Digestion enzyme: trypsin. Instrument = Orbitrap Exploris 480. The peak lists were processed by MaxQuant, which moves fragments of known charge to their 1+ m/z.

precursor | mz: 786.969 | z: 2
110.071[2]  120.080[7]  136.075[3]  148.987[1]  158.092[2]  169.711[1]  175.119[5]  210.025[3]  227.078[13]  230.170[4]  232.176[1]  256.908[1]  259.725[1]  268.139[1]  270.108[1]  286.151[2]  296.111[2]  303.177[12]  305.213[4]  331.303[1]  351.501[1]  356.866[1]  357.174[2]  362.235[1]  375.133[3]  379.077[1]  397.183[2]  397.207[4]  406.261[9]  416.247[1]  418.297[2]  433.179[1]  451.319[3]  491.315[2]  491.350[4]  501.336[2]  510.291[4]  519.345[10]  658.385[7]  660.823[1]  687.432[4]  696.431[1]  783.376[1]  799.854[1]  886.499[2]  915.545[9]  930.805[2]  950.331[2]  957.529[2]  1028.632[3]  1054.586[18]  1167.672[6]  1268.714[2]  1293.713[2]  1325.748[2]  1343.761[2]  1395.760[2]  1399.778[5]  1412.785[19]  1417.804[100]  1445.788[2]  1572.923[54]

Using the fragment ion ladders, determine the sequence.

At charge 2+, a precursor m/z of 786.969 gives a neutral mass of 1571.923 Da.

With water plus a proton (19.018) as the starting point, the y ladder from the C-terminus reads:
y1 175.119: +156.101 = R
y2 303.177: +128.058 = Q
y ion 658.385: +355.208 = a gap of unknown composition
y ion 886.499: +228.114 = a gap that fits D + L/I, or E + V (order open)
y ion 957.529: +71.030 = A
y ion 1054.586: +97.057 = P
y ion 1167.672: +113.086 = L/I
From: last y ion; to: whole peptide (MH+); difference: 405.26 = T with the terminal +304.21

b ladder from the N-terminus, baseline proton = 1.007:
b1 406.261: +405.254 = T with the terminal +304.21
b2 519.345: +113.084 = L/I
b4 687.432: +168.087 = a gap that fits A + P (order open)
b6 915.545: +228.113 = a gap that fits D + L/I, or E + V, or M + P (order open)
b7 1028.632: +113.087 = L/I

Joining the ladders at b 1028.632 and y 303.177: 242.13 = a gap that fits E + L/I (order open)

Putting the steps together: [+304.2071]-TLPA[228.113 Da]L[242.13 Da]QR. This is not a full sequence. I and L are not distinguished.

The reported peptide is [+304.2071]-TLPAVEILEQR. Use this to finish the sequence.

VE weighs 228.111, for the gap of 228.113.
LE weighs 242.127, for the gap of 242.13.
The whole peptide comes to 1571.921 Da, against 1571.923 measured.

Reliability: 99%
Marked peaks:
175.119 → y1 +R
303.177 → y2 +Q
658.385 → y5 +ILE
886.499 → y7 +VE
957.529 → y8 +A
1054.586 → y9 +P
1167.672 → y10 +L
406.261 → b1 +[+304.2071]-T
519.345 → b2 +L
687.432 → b4 +PA
915.545 → b6 +VE
1028.632 → b7 +I
158.092 → y1-NH3
286.151 → y2-NH3
501.336 → b2-H2O
491.350 → a2
1572.923 → precursor
397.207 → internal-PAVE
510.291 → internal-PAVEI
305.213 → tag ion